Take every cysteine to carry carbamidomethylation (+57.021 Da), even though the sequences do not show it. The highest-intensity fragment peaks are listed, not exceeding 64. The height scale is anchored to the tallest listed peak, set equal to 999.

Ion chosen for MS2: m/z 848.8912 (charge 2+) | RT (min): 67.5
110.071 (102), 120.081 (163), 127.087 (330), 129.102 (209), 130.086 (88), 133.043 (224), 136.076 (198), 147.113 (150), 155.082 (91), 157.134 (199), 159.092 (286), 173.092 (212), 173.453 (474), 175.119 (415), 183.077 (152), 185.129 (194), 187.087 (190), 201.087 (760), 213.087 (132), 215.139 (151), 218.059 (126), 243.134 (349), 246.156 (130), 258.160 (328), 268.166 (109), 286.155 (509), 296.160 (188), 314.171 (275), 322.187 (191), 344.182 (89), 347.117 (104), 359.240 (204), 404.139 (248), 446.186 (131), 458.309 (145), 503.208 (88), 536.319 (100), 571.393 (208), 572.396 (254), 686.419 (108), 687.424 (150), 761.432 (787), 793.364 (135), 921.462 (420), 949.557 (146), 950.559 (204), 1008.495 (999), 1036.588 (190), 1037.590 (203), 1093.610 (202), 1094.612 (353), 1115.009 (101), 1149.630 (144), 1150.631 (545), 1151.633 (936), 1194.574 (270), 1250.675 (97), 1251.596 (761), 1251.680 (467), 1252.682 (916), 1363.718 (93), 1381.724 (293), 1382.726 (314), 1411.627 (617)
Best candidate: VWCGWSCPQTIFR - secure, 99%
Chemical formula: C77H109N21O19S2
Calculated mass: 1695.7650 Da
Backbone bonds with an ion: 9 of 12
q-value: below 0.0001
Protein match: FixG-like membrane-integral 4Fe4S cluster protein (SMUL_0139, A0AA86AIP3)
Protein's organism: Sulfurospirillum multivorans
Peak annotations:
120.08	immonium F
133.04	immonium C(cam)
159.09	immonium W
175.12	y1
258.16	a2
286.16	b2
322.19	y2
404.14	internal-WCG
446.19	b3
503.21	b4
536.32	y4
761.43	y6
921.46	y7
1008.50	y8
1194.57	y9
1251.60	y10
1411.63	y11

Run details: Species listed for the study: Sulfurospirillum multivorans and Sulfurospirillum cavolei NBRC 109482. The peptides result from digestion with trypsin. The spectra come from Orbitrap Fusion, and fragmentation was by HCD.